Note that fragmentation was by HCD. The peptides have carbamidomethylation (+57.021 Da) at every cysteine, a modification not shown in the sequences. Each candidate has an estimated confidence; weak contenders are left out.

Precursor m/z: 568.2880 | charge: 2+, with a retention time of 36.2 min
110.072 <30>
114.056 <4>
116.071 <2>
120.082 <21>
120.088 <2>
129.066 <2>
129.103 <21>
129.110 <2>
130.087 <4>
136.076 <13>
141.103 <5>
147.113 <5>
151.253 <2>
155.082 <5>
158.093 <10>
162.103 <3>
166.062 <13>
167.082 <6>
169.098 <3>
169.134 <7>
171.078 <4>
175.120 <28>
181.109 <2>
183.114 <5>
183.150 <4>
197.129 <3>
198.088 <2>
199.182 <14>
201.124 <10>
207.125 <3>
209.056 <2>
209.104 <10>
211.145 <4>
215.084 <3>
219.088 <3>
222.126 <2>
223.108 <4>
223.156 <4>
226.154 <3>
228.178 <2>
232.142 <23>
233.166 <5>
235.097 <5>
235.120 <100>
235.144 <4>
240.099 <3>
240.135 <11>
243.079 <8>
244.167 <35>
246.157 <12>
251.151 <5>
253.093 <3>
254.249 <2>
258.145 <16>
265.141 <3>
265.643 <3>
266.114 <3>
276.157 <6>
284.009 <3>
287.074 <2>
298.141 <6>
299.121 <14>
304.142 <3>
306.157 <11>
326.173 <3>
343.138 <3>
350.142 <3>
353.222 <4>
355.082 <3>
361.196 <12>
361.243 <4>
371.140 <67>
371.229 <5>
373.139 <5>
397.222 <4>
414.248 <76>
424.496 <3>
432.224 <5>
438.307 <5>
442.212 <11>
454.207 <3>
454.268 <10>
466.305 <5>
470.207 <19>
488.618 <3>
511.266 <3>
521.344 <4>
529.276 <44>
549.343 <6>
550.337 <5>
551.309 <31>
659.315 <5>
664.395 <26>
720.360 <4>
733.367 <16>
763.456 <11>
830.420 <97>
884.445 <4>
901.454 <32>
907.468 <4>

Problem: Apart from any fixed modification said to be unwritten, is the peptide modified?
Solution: The answer is no.

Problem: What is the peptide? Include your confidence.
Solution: PHAPGFPAEGR
Conf.: 0.99
Could also be: none

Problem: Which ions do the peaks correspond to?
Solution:
175.120	y(1)
232.142	y(2)
432.224	y(4)
529.276	y(5)
265.141	y(5) 2+
733.367	y(7)
830.420	y(8)
901.454	y(9)
235.120	b(2)
306.157	b(3)
158.093	y(1)-NH3
511.266	y(5)-H2O
659.315	y(6)-NH3
207.125	a(2)
141.103	int AP-CO
155.082	int PG
169.098	int AP
181.109	int HA-CO
209.104	int HA
298.141	int PAE
110.072	H immonium
120.082	F immonium

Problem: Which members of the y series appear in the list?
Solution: y1, y2, y4, y5, y7, y8 and y9.

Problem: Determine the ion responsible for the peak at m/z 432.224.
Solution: The ion y(4) accounts for m/z 432.224: the last 4 residues (AEGR), charge 1+.